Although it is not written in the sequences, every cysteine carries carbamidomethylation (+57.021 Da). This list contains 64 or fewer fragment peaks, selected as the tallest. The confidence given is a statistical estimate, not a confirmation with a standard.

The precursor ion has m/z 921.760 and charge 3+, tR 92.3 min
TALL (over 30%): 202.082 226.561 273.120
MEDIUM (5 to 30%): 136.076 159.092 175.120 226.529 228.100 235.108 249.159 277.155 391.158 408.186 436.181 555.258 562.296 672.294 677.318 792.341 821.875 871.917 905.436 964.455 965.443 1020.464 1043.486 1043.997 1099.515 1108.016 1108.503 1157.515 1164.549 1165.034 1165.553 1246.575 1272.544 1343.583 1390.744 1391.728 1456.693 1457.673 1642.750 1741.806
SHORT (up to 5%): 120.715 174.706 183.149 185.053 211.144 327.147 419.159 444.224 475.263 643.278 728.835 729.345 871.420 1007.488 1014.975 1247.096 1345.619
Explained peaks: 273.120 is b3, 202.082 is b2, 1343.583 is y12, 1642.750 is y14, 562.296 is y5, 1157.515 is y10, 1043.997 is b18²⁺, 1456.693 is y13, 136.076 is Y immonium, 821.875 is y14²⁺, 1272.544 is y11, 1043.486 is y18²⁺, 1020.464 is y9, 1108.016 is y19²⁺, 905.436 is y8, 677.318 is y6, 1164.549 is y20²⁺, 792.341 is y7, 672.294 is y12²⁺, 277.155 is int(YL), 964.455 is y16²⁺, 159.092 is W immonium, 436.181 is b4, 175.120 is y1, 249.159 is int(YL-CO), 235.108 is int(AY), 1741.806 is y15, 408.186 is a4, 1014.975 is y17²⁺, 419.159 is b4-NH3, 475.263 is y4, 728.835 is y13²⁺, 444.224 is int(GTWV), 185.053 is b2-NH3, 871.420 is y15²⁺
Proposed sequence: SNAYLEGTWVWLADHDLDDSAQTR
Reliability: 0.99
Mods: none | Formula: C121H175N33O42 | Calculated mass: 2762.2572 Da | Intensity explained: 60% | Bonds covered: 20 of 23 | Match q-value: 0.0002 | Observed mass: 2762.258 Da

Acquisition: Sampled organism(s): Fomitopsis pinicola. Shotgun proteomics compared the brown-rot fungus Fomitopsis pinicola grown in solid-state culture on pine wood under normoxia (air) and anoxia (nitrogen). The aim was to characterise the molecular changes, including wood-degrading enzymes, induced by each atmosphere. The sample was digested using trypsin. These spectra were measured on Orbitrap Exploris 480.